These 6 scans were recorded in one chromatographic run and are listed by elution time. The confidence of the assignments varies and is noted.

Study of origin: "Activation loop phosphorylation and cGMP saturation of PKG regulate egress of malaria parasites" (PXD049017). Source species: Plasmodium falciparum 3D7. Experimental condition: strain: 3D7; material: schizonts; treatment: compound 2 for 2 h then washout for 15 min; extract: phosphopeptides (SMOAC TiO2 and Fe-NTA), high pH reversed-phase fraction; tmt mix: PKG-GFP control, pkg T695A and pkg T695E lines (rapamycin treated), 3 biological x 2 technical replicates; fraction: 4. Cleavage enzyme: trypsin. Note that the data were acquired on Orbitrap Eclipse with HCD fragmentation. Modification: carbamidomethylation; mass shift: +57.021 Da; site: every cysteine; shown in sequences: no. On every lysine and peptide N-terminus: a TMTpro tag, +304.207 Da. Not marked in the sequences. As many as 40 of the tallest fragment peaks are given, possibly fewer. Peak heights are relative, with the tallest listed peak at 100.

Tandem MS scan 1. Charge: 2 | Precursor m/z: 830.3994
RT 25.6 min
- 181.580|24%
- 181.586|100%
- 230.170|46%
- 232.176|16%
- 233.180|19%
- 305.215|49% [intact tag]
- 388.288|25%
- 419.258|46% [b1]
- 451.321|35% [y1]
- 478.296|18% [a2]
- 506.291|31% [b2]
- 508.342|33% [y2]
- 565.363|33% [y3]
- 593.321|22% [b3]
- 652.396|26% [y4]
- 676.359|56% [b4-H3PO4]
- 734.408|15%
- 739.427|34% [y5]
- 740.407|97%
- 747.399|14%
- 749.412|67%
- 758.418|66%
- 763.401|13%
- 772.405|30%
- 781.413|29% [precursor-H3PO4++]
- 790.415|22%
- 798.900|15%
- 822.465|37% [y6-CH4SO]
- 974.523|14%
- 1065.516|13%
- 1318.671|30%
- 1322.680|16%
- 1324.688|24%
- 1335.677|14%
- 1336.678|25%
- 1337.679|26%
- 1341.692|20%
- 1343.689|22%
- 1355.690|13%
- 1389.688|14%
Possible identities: {"NSST[Phospho]M[Oxidation]SSGGK": "fairly confident, 90%", "NSS[Phospho]TM[Oxidation]SSGGK": "doubtful, 5%"}
Protein: Uncharacterized protein (PF3D7_0930800, C0H577)
Organism: Plasmodium falciparum
Observed mass: 1658.784 Da
Residues the ladder does not order: T4-M5

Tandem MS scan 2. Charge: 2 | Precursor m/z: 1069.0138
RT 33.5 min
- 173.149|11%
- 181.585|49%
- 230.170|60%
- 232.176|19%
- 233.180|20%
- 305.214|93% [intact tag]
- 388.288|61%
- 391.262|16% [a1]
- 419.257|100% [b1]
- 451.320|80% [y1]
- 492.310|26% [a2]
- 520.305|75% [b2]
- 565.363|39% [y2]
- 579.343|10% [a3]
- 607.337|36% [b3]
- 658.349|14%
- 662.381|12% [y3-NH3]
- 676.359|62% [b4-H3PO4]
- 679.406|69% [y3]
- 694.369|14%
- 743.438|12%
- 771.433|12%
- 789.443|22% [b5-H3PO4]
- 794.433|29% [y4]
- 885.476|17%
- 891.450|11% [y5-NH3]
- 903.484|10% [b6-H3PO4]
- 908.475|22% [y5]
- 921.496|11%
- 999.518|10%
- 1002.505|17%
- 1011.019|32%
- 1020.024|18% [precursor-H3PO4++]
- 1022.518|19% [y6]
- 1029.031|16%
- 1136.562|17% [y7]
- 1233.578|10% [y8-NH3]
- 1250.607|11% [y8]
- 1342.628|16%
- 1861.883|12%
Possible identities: {"NTSS[Phospho]LNNNNDNNK": "confident, 98%"}
Protein: Basal complex transmembrane protein 2 (PF3D7_0704100, C0H4K4)
Organism: Plasmodium falciparum
Observed mass: 2136.013 Da
Residues the ladder does not order: S4-L5

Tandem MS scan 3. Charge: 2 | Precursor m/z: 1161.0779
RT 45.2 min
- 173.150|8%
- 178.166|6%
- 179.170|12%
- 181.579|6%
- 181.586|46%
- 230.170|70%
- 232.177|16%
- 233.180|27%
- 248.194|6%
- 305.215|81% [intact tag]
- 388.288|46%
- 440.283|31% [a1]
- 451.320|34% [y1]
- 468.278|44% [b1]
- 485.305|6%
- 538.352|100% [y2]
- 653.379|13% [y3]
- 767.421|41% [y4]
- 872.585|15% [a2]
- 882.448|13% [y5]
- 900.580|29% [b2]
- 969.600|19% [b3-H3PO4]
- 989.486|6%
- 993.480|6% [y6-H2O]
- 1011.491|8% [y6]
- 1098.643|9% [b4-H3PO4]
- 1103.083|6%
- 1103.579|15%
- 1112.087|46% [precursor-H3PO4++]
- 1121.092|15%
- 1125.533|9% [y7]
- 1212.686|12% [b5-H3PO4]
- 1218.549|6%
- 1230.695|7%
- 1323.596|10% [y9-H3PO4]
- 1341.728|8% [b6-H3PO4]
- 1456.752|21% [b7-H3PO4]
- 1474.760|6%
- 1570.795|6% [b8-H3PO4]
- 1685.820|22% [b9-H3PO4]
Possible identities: {"YKS[Phospho]ENEDNDSK": "confident, 99%"}
Observed mass: 2320.141 Da
Residues the ladder does not order: S3-E4

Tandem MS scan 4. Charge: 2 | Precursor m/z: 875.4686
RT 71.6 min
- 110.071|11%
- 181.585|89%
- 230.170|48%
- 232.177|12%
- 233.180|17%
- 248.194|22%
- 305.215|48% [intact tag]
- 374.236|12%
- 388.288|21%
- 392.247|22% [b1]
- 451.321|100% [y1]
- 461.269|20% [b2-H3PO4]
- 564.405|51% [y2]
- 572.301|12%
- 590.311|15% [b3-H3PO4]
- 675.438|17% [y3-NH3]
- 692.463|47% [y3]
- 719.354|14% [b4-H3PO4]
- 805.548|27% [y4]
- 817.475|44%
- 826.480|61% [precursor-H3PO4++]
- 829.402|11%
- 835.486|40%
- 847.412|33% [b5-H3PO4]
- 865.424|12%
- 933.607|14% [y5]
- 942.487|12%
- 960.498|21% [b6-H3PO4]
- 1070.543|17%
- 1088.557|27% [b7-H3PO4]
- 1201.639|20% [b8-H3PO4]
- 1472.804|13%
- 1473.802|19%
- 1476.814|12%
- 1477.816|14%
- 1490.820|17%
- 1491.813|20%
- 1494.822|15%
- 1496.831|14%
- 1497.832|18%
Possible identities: {"SS[Phospho]EEQLQIK": "fairly confident, 90%", "S[Phospho]SEEQLQIK": "doubtful, 5%"}
Protein: Uncharacterized protein (PF3D7_1228400, Q8I5D4)
Organism: Plasmodium falciparum
Observed mass: 1748.923 Da
Residues the ladder does not order: S2-E4

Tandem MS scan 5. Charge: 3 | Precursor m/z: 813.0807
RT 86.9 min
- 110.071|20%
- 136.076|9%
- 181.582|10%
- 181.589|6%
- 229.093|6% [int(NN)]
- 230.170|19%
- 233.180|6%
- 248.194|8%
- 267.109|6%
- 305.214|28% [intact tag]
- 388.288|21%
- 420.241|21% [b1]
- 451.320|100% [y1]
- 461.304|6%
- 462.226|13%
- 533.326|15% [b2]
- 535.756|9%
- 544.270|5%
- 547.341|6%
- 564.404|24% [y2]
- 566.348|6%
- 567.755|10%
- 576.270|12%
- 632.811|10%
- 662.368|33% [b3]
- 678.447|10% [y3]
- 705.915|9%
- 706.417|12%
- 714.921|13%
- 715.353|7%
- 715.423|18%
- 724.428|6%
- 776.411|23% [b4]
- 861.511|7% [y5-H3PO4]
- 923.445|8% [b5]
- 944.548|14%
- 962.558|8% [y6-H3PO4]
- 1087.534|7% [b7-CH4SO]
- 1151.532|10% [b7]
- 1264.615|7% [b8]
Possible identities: {"DLENM[Oxidation]NNIITS[Phospho]NNIK": "fairly confident, 90%", "DLENM[Oxidation]NNIIT[Phospho]SNNIK": "doubtful, 5%"}
Protein: Sox C-terminal domain-containing protein (PF3D7_1138000, Q8IHY4)
Organism: Plasmodium falciparum
Observed mass: 2436.220 Da
Residues the ladder does not order: I9-N12

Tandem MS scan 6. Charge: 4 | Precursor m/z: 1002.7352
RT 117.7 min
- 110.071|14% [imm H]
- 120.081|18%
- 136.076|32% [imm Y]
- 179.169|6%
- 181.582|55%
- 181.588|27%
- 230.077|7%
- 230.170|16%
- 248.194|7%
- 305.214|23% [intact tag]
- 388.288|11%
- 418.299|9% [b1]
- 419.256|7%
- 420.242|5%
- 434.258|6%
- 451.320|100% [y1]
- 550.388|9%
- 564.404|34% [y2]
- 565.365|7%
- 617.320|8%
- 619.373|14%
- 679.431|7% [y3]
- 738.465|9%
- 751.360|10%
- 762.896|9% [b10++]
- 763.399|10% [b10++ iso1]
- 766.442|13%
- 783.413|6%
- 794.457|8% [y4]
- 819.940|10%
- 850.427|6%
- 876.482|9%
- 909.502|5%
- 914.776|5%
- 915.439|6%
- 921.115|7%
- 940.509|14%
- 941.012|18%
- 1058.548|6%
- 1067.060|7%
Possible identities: {"LIDSVYEERDIIQHNTNDDNS[Phospho]LMNDDIK": "doubtful, 30%", "LIDSVYEERDIIQHNT[Phospho]NDDNSLMNDDIK": "doubtful, 15%", "LIDS[Phospho]VYEERDIIQHNTNDDNSLMNDDIK": "doubtful, 5%", "LIDSVY[Phospho]EERDIIQHNTNDDNSLMNDDIK": "doubtful, 5%"}
Observed mass: 4006.912 Da